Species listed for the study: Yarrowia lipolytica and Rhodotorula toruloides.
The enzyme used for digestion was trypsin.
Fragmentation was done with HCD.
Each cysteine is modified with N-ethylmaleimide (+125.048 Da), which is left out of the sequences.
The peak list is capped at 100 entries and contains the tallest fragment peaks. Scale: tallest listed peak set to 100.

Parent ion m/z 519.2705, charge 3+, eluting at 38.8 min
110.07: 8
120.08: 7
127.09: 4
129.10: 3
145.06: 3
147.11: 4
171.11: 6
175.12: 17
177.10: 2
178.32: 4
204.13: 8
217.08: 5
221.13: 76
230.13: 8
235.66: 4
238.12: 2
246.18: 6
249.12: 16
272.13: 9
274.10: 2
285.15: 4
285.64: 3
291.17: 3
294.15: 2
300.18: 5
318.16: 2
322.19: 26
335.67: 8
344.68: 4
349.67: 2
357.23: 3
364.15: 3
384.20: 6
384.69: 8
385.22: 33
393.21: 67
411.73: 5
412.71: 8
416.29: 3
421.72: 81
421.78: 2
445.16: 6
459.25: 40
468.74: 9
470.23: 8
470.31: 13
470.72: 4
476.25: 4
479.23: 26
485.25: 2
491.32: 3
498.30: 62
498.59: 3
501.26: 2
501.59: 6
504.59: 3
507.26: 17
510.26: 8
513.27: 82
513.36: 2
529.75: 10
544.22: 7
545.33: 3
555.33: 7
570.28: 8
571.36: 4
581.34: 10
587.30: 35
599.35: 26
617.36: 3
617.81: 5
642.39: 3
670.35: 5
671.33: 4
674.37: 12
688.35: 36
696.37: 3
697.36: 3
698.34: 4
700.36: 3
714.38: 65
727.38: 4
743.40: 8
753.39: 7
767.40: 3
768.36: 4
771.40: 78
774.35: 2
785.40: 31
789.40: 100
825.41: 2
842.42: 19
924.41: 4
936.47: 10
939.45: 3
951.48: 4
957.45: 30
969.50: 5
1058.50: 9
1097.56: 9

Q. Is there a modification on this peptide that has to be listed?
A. Yes, it has deamidation on N6.

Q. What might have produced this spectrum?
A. RDLITN[+0.9840]GPTQHFR (confidence 99%)

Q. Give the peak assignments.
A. 175.12 = y1 +R, 322.19 = y2 +F, 459.25 = y3 +H, 230.13 = y3++, 587.30 = y4 +Q, 294.15 = y4++, 688.35 = y5 +T, 344.68 = y5++, 785.40 = y6 +P, 393.21 = y6++, 842.42 = y7 +G, 421.72 = y7++, 957.45 = y8 +N[+0.9840], 479.23 = y8++, 1058.50 = y9 +T, 529.75 = y9++, 272.13 = b2 +RD, 385.22 = b3 +L, 498.30 = b4 +I, 599.35 = b5 +T, 300.18 = b5++, 714.38 = b6 +N[+0.9840], 771.40 = b7 +G, 969.50 = b9 +PT, 485.25 = b9++, 1097.56 = b10 +Q, 617.81 = b11++ +H, 570.28 = y4-NH3, 285.64 = y4-NH3++, 671.33 = y5-NH3, 335.67 = y5-H2O++, 767.40 = y6-H2O, 384.20 = y6-H2O++, 384.69 = y6-NH3++, 412.71 = y7-H2O++, 939.45 = y8-H2O, 470.23 = y8-H2O++, 470.72 = y8-NH3++, 581.34 = b5-H2O, 291.17 = b5-H2O++, 697.36 = b6-NH3, 753.39 = b7-H2O, 951.48 = b9-H2O, 476.25 = b9-H2O++, 357.23 = a3, 470.31 = a4, 571.36 = a5, 743.40 = a7, 513.27 = precursor-H2O+++, 217.08 = TN[+0.9840] internal, 274.10 = TN[+0.9840]G internal, 110.07 = immonium H, 120.08 = immonium F

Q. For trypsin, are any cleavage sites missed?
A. 1 in total, after R1.

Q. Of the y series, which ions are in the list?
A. y1, y2, y3, y4, y5, y6, y7, y8 and y9.